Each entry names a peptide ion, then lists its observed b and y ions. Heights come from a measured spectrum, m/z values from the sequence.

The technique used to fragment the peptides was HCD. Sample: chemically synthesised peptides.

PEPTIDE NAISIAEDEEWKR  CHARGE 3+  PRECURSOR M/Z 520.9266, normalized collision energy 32
175.119=24 <y1>
186.087=67 <b2>
245.150=1 <y3^2>
299.171=36 <b3>
303.214=9 <y2>
374.193=5 <y5^2>
386.203=2 <b4>
431.706=13 <y6^2>
489.293=20 <y3>
496.228=17 <y7^2>
531.746=100 <y8^2>
588.288=38 <y9^2>
618.336=13 <y4>
631.804=97 <y10^2>
688.346=35 <y11^2>
693.830=2 <b12^2>
699.367=1 <b7>
723.865=4 <y12^2>
747.378=24 <y5>
862.405=45 <y6>
991.448=43 <y7>
1062.485=100 <y8>
1072.479=4 <b10>
1175.569=10 <y9>
1262.601=9 <y10>

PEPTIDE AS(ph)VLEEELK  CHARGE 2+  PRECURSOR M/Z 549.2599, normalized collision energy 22
147.113=12 <y1>
239.043=17 <b2>
260.197=19 <y2>
338.111=7 <b3>
380.708=7 <y6^2>
389.239=5 <y3>
430.242=7 <y7^2>
451.195=6 <b4>
518.282=26 <y4>
580.238=3 <b5>
647.325=68 <y5>
760.409=100 <y6>
859.477=28 <y7>
1026.475=4 <y8>

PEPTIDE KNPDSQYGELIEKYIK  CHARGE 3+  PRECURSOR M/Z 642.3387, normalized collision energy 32
147.113=49 <y1>
260.197=24 <y2>
271.632=3 <b5^2>
335.661=5 <b6^2>
340.198=11 <b3>
340.703=4 <y5^2>
397.245=13 <y6^2>
423.260=33 <y3>
445.704=9 <b8^2>
453.787=32 <y7^2>
455.225=11 <b4>
510.225=9 <b9^2>
518.308=6 <y8^2>
542.257=11 <b5>
546.819=11 <y9^2>
551.355=33 <y4>
566.767=9 <b10^2>
628.350=15 <y10^2>
670.315=92 <b6>
680.398=100 <y5>
735.896=15 <y12^2>
751.878=4 <b13^2>
793.482=98 <y6>
833.410=61 <b14^2>
841.935=64 <y14^2>
889.952=5 <b15^2>
890.400=39 <b8>
906.566=57 <y7>
1019.443=76 <b9>
1035.609=17 <y8>
1092.630=49 <y9>
1132.527=31 <b10>
1245.611=8 <b11>
1255.693=15 <y10>

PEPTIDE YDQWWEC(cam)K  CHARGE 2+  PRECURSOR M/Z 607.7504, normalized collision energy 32
147.113=18 <y1>
279.098=43 <b2>
307.143=100 <y2>
311.636=2 <y4^2>
407.156=36 <b3>
436.186=44 <y3>
593.235=8 <b4>
622.265=83 <y4>
779.315=3 <b5>
808.345=55 <y5>
936.403=20 <y6>
1051.430=33 <y7>

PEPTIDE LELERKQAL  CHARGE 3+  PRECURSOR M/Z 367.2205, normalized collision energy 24
132.102=5 <y1>
203.139=4 <y2>
243.134=11 <b2>
308.200=4 <y5^2>
372.722=8 <y6^2>
429.264=72 <y7^2>
484.780=37 <b8^2>
493.785=100 <y8^2>
615.394=3 <y5>
744.436=5 <y6>

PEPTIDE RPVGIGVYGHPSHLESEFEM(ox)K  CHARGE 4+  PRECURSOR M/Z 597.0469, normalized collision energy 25
147.113=17 <y1>
290.682=9 <b6^2>
294.148=37 <y2>
340.216=11 <b7^2>
410.251=9 <b4>
490.937=17 <b14^3>
514.734=11 <y8^2>
515.233=28 <y13^3>
518.788=33 <b10^2>
523.335=13 <b5>
533.951=100 <b15^3>
562.962=13 <b16^3>
569.587=52 <y14^3>
570.259=70 <y4>
580.357=91 <b6>
605.976=46 <b17^3>
621.617=17 <y16^3>
654.999=11 <b18^3>
675.306=80 <y11^2>
679.360=59 <b13^2>
679.425=57 <b7>
698.013=46 <b19^3>
743.835=30 <y12^2>
772.346=48 <y13^2>
786.334=74 <y6>
800.423=11 <b15^2>
853.878=70 <y14^2>
899.510=17 <b9>
908.460=13 <b17^2>
915.376=41 <y7>
931.923=11 <y16^2>

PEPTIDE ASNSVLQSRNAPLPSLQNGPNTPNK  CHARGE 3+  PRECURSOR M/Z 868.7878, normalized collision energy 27
358.208=30 <y3>
360.151=7 <b4>
459.220=4 <b5>
564.791=22 <b11^2>
613.318=22 <b12^2>
633.826=100 <y12^2>
669.860=19 <b13^2>
670.352=26 <y6>
727.373=30 <y7>
738.894=7 <y14^2>
841.416=26 <y8>
953.000=15 <y18^2>
969.475=19 <y9>
1017.030=7 <y19^2>
1057.538=7 <b10>
1073.554=33 <b21^2>
1124.078=7 <b22^2>
1128.576=44 <b11>
1169.591=7 <y11>
1266.644=59 <y12>
1338.712=70 <b13>

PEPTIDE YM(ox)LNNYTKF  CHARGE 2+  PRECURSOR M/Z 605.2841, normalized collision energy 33
166.086=89 <y1>
294.181=59 <y2>
311.106=73 <b2>
395.229=37 <y3>
424.190=13 <b3>
558.292=20 <y4>
652.276=24 <b5>
672.335=22 <y5>
786.378=46 <y6>
815.339=9 <b6>
899.462=100 <y7>
1046.498=21 <y8>

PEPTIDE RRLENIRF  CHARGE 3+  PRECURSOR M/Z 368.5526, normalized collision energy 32
157.108=30 <b2^2>
166.086=17 <y1>
278.172=36 <b4^2>
322.187=33 <y2>
335.193=100 <b5^2>
391.735=21 <b6^2>
435.271=41 <y3>
474.275=6 <y7^2>
549.314=47 <y4>
555.336=7 <b4>
669.379=8 <b5>
678.357=23 <y5>
791.441=13 <y6>